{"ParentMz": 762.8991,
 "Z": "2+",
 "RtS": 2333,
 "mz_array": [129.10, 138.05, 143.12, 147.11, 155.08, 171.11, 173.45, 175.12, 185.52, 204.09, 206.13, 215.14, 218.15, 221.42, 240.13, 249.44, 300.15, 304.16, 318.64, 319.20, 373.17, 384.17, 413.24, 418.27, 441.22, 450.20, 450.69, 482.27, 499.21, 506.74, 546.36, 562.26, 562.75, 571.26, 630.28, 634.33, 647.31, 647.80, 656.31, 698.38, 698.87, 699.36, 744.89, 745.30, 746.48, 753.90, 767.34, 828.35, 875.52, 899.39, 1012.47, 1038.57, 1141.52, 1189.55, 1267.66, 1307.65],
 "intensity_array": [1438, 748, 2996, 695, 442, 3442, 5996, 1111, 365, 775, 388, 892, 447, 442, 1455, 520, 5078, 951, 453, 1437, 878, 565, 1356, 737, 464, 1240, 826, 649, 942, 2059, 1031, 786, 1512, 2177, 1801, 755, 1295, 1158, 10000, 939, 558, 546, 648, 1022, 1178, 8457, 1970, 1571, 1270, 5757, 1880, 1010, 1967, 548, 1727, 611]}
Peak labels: {"129.10": "y1-H2O", "147.11": "y1", "218.15": "y2", "240.13": "b2-H2O", "319.20": "y3", "373.17": "b3", "418.27": "y4", "546.36": "y5", "634.33": "y11^2", "698.38": "y12^2", "746.48": "y7", "753.90": "precursor-H2O^2", "875.52": "y8", "1038.57": "y9", "1267.66": "y11", "1307.65": "b11"}
Proposed peptide: EKDNYETVKVTAK (prob. 99%)
Modifications: none | Chemical formula: C66H109N17O24 | Explained intensity: 26% | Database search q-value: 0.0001 | Measured neutral mass: 1523.784 Da | Residues the ladder does not order: T7-V8

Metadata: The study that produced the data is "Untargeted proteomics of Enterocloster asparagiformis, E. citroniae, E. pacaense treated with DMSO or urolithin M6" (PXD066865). Experimental condition: material: cell lysate; treatment: vehicle (DMSO); time: 4 h. Proteins were proteolysed with trypsin. Spectra from Orbitrap Fusion.